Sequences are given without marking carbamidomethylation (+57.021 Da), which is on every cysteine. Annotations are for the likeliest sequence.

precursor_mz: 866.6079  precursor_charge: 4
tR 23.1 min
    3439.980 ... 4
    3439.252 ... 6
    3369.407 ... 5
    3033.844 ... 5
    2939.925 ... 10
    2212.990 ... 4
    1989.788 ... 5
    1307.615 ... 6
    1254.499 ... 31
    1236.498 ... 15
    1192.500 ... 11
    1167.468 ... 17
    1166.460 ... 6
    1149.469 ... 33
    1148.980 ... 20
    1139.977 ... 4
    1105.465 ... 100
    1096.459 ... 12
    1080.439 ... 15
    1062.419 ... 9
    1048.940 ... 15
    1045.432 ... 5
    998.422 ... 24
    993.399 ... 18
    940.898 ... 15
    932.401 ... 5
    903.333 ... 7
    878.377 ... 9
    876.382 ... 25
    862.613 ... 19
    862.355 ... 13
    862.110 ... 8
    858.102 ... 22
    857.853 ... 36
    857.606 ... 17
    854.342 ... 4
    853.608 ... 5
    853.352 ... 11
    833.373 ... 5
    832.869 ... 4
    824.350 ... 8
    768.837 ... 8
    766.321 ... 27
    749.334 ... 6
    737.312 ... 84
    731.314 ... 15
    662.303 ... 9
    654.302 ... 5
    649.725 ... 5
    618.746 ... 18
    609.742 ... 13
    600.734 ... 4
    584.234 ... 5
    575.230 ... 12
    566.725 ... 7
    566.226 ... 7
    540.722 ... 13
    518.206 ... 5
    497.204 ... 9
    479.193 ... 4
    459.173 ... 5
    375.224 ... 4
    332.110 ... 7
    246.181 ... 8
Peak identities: 246.18 is y2, 375.22 is y3, 1307.62 is y12, 654.30 is y12^2, 768.84 is y14^2, 832.87 is y15^2, 876.38 is y16^2, 940.90 is y17^2, 998.42 is y18^2, 1048.94 is y19^2, 1105.47 is y20^2, 737.31 is y20^3, 1148.98 is y21^2, 766.32 is y21^3, 1192.50 is y22^2, 824.35 is y23^3, 662.30 is b6, 749.33 is b7, 878.38 is b8, 993.40 is b9, 497.20 is b9^2, 1080.44 is b10, 540.72 is b10^2, 1167.47 is b11, 584.23 is b11^2, 1254.50 is b12, 932.40 is y17-NH3^2, 1096.46 is y20-H2O^2, 1139.98 is y21-H2O^2, 731.31 is b7-H2O, 1062.42 is b10-H2O, 1149.47 is b11-H2O, 575.23 is b11-H2O^2, 1236.50 is b12-H2O, 618.75 is b12-H2O^2, 862.11 is p-H2O^4, 862.36 is p-NH3^4, 332.11 is internal-SED, 459.17 is internal-P[+15.9949]TDE, 833.37 is y15^2+i, 862.61 is p-NH3^4+i
Leading candidate: KEESTSSEDSSSP[+15.9949]TDESQNDGSAEKEESDEVK (prob. 0.90)
PTMs: oxidation on P13; Share of listed intensity explained: 77%; Measured neutral mass: 3462.402 Da; Order not fixed by the main ion series: K1-S6, N19-D20, G21-D29, V31-K32

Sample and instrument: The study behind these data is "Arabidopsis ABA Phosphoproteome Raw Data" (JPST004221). The sample derives from Arabidopsis thaliana. Sample details: strain: Col-0; genotype: wild type; material: root; treatment: abscisic acid (ABA); dose: 50 µM; time: 0 min; extract: phosphopeptide enrichment (HAMMOC). Proteolysis was carried out with trypsin. The measurements used Q Exactive as the mass spectrometer and HCD for fragmentation.